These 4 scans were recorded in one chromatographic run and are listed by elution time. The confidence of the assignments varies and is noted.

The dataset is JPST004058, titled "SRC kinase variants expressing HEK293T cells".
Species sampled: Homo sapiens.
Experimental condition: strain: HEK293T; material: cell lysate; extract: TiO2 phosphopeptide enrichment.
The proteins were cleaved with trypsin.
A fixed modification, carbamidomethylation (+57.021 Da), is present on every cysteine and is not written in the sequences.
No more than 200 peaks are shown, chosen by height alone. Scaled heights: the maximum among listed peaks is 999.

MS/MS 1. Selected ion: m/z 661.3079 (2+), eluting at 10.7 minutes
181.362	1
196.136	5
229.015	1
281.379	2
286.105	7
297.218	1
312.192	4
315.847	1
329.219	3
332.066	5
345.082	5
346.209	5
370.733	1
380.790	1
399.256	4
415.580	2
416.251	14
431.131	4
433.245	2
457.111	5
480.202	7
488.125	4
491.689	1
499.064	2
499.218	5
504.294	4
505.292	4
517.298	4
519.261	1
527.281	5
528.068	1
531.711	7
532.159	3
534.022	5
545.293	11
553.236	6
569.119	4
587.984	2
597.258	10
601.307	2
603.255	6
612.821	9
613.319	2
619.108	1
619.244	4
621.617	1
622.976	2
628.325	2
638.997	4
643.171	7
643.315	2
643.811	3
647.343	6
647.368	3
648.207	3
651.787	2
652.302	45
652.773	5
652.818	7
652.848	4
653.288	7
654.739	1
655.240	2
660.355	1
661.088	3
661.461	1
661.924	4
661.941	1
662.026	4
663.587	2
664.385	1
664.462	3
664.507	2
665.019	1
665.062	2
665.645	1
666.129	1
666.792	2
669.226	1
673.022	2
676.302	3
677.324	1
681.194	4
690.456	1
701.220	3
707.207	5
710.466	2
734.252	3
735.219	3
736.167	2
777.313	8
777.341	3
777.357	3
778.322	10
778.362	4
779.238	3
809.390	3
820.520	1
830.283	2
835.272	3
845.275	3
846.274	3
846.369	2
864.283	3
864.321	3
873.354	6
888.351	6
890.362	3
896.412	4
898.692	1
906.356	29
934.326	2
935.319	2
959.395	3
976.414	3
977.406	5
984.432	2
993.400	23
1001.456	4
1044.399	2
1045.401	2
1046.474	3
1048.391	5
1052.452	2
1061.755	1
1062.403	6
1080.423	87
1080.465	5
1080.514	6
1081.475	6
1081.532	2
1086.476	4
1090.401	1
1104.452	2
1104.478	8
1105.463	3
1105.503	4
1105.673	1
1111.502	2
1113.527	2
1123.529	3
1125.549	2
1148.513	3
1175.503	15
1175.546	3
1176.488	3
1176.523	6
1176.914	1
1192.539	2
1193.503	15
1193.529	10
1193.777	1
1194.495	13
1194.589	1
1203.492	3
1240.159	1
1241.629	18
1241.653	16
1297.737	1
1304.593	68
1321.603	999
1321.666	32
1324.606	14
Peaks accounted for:
- 346.21: y3 +QAK
- 433.25: y4 +S
- 777.31: y6 +TY[Phospho]
- 906.36: y7 +E
- 993.40: y8 +S
- 1080.42: y9 +S
- 1193.50: y10 +L
- 597.26: y10^2
- 329.22: b3 +KLS
- 416.25: b4 +S
- 545.29: b5 +E
- 976.41: b8 +TY[Phospho]S
- 1104.45: b9 +Q
- 1175.50: b10 +A
- 888.35: y7-H2O
- 1062.40: y9-H2O
- 531.71: y9-H2O^2
- 1176.49: y10-NH3
- 312.19: b3-NH3
- 527.28: b5-H2O
- 628.33: b6-H2O
- 959.40: b8-NH3
- 517.30: a5
- 652.30: p-H2O^2
- 1321.60: p
Assignment: KLSSETY[Phospho]SQAK, probability 0.80; KLSSETYS[Phospho]QAK, probability 0.10; KLSSET[Phospho]YSQAK, probability 0.10
These differ only in where the modification sits.

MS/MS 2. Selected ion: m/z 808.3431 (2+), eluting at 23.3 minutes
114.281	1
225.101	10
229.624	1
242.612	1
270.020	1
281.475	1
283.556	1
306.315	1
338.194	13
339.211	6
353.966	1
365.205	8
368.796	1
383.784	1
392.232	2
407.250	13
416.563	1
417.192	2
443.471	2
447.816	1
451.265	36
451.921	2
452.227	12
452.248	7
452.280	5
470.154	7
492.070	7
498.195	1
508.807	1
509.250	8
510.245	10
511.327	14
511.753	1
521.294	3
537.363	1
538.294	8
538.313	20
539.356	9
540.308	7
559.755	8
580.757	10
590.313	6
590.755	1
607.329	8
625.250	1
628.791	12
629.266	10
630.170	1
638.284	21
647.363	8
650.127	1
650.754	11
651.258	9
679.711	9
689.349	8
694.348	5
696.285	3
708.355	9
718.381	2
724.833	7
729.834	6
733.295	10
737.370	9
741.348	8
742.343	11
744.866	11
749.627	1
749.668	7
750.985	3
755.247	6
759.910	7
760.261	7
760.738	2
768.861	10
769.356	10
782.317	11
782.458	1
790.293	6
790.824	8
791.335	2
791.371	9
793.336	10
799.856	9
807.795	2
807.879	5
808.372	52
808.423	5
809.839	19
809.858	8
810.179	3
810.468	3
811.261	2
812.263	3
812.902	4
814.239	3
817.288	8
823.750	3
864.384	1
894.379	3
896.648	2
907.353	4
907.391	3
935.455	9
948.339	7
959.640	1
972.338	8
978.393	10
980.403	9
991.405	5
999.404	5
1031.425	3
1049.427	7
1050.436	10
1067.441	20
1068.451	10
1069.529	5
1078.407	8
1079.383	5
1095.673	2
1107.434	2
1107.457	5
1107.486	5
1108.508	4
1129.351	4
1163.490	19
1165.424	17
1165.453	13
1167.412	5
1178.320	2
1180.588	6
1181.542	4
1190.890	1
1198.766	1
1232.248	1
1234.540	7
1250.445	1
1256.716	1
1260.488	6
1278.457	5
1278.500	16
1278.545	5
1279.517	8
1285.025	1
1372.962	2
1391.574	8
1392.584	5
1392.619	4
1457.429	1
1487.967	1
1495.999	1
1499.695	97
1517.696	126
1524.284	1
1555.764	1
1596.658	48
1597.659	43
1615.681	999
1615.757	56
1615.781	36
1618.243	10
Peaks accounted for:
- 452.23: y3 +NYR
- 509.25: y4 +G
- 638.28: y5 +E
- 1165.42: y10
- 1391.57: y12 +LL
- 696.29: y12^2
- 225.10: b2 +SH
- 451.27: b4 +LL
- 538.29: b5 +S
- 907.35: b8 +SS[Phospho]D
- 978.39: b9 +A
- 1107.43: b10 +E
- 1278.50: b12 +GN
- 980.40: y9-H3PO4
- 1067.44: y10-H3PO4
- 607.33: b6-H2O
- 694.35: b7-H3PO4
- 1260.49: b12-H2O
- 590.76: b12-H3PO4^2
- 1615.68: p
- 1068.45: y10-H3PO4+i
- 1392.58: y12+i
Assignment: SHLLSSS[Phospho]DAEGNYR, probability 0.40; SHLLSS[Phospho]SDAEGNYR, probability 0.30; SHLLS[Phospho]SSDAEGNYR, probability 0.20
These differ only in where the modification sits.

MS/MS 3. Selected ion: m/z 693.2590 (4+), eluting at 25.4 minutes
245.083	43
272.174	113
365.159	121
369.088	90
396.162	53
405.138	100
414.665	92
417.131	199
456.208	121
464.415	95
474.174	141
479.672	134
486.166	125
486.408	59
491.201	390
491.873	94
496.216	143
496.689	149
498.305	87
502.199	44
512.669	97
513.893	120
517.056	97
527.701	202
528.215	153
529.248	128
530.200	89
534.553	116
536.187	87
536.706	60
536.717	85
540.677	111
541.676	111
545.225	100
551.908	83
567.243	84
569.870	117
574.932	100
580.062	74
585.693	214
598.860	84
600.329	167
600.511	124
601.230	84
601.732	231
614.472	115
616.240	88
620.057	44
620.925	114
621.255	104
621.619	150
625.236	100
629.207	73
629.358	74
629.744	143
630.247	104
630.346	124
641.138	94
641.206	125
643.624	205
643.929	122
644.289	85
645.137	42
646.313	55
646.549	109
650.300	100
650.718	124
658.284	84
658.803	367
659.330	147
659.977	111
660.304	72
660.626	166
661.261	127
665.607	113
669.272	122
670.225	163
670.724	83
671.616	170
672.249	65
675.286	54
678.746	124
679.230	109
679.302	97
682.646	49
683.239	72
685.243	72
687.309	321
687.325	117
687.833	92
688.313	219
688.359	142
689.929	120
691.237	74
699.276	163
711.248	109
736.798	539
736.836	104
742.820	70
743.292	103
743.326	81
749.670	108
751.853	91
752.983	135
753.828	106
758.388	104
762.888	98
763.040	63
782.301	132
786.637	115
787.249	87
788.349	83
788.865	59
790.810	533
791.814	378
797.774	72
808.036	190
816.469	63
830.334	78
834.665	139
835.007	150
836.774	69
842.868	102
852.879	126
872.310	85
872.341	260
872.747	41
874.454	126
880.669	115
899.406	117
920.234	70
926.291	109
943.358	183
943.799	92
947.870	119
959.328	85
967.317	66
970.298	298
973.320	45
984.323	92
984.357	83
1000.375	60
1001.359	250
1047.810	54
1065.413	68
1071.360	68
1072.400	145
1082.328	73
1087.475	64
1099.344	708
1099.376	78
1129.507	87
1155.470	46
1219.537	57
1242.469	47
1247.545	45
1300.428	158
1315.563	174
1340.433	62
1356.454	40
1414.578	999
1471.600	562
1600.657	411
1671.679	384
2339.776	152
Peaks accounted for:
- 498.31: y4
- 629.36: y5 +M
- 758.39: y6 +E
- 1414.58: y11
- 1471.60: y12 +G
- 491.20: y12^3
- 1600.66: y13 +E
- 1671.68: y14 +A
- 643.93: y16^3 +EE
- 417.13: b4
- 545.23: b5 +K
- 970.30: b8 +T[Phospho]DE
- 1099.34: b9 +E
- 585.69: b10^2 +A
- 1356.45: b12 +EG
- 1071.36: b18^2
- 1219.54: y10-H3PO4
- 658.80: y11-H3PO4^2
- 699.28: y11-NH3^2
- 687.31: y12-H3PO4^2
- 743.29: b7-H3PO4
- 872.34: b8-H3PO4
- 1001.36: b9-H3PO4
- 1082.33: b9-NH3
- 541.68: b9-NH3^2
- 1072.40: b10-H3PO4
- 536.71: b10-H3PO4^2
- 601.23: b11-H3PO4^2
- 641.21: b11-H2O^2
- 629.74: b12-H3PO4^2
- 670.23: b12-NH3^2
- 630.25: b12-H3PO4^2+i
- 670.72: b12-NH3^2+i
Assignment: DGDEKT[Phospho]DEEAEGPYS[Phospho]DNEMLTHK, probability 0.80; DGDEKT[Phospho]DEEAEGPY[Phospho]SDNEMLTHK, probability 0.05
These differ only in where the modification sits.

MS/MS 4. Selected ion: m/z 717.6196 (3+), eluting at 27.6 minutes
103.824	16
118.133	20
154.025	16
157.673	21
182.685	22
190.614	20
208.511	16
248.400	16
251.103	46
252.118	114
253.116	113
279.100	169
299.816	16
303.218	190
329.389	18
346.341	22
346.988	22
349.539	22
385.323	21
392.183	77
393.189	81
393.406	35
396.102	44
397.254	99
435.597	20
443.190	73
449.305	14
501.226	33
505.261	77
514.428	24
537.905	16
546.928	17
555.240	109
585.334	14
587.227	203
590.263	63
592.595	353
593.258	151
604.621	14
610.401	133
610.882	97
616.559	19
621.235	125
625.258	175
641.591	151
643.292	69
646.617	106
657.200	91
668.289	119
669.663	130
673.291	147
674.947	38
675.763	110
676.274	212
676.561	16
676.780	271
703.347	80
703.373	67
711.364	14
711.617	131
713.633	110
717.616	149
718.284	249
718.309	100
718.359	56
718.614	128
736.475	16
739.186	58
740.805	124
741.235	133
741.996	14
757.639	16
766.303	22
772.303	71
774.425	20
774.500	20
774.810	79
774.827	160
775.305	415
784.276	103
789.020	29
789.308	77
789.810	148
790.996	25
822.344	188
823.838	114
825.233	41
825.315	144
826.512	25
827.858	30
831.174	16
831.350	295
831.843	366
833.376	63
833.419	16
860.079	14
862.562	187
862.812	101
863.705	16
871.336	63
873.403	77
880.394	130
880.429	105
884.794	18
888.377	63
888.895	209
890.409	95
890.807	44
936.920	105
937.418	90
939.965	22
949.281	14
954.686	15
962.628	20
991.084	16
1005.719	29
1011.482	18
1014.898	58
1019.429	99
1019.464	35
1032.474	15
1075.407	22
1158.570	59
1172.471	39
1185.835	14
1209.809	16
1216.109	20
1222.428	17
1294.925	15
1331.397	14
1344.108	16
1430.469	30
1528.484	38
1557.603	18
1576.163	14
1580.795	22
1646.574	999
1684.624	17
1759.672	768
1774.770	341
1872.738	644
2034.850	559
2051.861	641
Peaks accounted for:
- 303.22: y2 +RK
- 833.38: y7
- 890.41: y8 +G
- 1019.43: y9 +E
- 675.76: y12^2 +SED
- 1646.57: y14 +S[Phospho]E
- 1759.67: y15 +L
- 587.23: y15^3
- 1872.74: y16 +L
- 279.10: b2 +DY
- 392.18: b3 +L
- 505.26: b4 +L
- 501.23: y9-H2O^2
- 774.81: y14-H3PO4^2
- 831.35: y15-H3PO4^2
- 871.34: y15-H2O^2
- 1774.77: y16-H3PO4
- 251.10: a2
- 711.62: p-H2O^3
- 717.62: p^3
Assignment: DYLLS[Phospho]ESEDEGDNDGERK, probability 0.85